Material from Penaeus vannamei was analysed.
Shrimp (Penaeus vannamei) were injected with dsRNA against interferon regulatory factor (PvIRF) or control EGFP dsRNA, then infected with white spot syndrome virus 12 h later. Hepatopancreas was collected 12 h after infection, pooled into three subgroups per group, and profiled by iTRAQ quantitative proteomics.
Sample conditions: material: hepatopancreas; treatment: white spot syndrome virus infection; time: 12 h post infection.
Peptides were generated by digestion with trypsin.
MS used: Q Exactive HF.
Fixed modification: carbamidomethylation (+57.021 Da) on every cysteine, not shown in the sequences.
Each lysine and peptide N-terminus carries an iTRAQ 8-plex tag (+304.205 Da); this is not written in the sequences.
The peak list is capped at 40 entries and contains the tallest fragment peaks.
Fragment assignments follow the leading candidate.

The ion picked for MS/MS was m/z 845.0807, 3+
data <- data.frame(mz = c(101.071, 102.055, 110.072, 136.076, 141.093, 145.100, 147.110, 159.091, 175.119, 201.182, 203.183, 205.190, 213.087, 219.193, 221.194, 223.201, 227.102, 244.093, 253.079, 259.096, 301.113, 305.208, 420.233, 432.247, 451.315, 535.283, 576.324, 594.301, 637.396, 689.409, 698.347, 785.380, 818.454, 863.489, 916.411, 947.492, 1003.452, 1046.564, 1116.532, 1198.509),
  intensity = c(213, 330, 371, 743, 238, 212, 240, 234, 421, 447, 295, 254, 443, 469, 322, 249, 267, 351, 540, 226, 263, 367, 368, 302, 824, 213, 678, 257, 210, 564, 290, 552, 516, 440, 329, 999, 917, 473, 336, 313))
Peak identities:
m/z 175.119: y1 +R
m/z 535.283: y5
m/z 698.347: y6 +Y
m/z 785.380: y7 +S
m/z 916.411: y8 +M
m/z 1003.452: y9 +S
m/z 1116.532: y10 +L
m/z 594.301: y11++ +A
m/z 420.233: b1 +D
m/z 576.324: b3 +GV
m/z 689.409: b4 +L
m/z 818.454: b5 +E
m/z 947.492: b6 +E
m/z 1046.564: b7 +V
m/z 244.093: int QD
m/z 301.113: int QDG
m/z 101.071: imm(Q)
m/z 102.055: imm(E)
m/z 136.076: imm(Y)
Assignment: DGVLEEVQDGALSMSYSTATR
How sure: near certain
Other possibilities: -
Molecular formula: C99[13C]7H173N28[15N]O40S
Mass error: -4.6 ppm
Explained intensity: 55%
Neutral mass: 2532.220 Da
Peptide ends: one end was not made by the enzyme